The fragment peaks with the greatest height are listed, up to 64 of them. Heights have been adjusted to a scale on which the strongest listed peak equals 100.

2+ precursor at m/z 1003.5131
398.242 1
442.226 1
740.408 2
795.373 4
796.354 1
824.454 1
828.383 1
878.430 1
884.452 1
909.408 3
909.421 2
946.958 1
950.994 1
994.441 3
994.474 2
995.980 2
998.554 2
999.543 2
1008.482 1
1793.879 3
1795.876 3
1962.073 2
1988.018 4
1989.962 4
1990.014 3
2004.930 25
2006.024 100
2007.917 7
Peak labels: {"y(6)": 795.373, "y(7)": 909.408, "y(8)": 1008.482, "y(16)": 1793.879, "b(4)": 398.242, "b(10)": 998.554, "b(8)-18": 824.454, "prec": 2006.024}
Proposed sequence: VLGQLTETGVVNPEQFM[Oxidation]K 0.90
Molecular formula: C88H144N22O29S; Monoisotopic mass: 2005.0190 Da; Bonds covered: 5 of 17; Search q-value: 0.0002; Protein match: Glucosamine 6-phosphate N-acetyltransferase (GNPNAT1, Q08DV2); Residues: 56-73; Taxon: Bos taurus; Neutral mass: 2005.012 Da

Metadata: The origin of the sample is Bos taurus. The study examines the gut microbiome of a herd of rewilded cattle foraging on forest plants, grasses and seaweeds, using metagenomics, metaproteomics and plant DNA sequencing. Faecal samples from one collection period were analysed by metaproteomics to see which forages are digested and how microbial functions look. The sample: material: feces; setting: rewilded free-ranging herd, forest and coastal foraging; extract: microbial cell protein, in-gel tryptic digest. Protease: trypsin. Run on timsTOF Pro.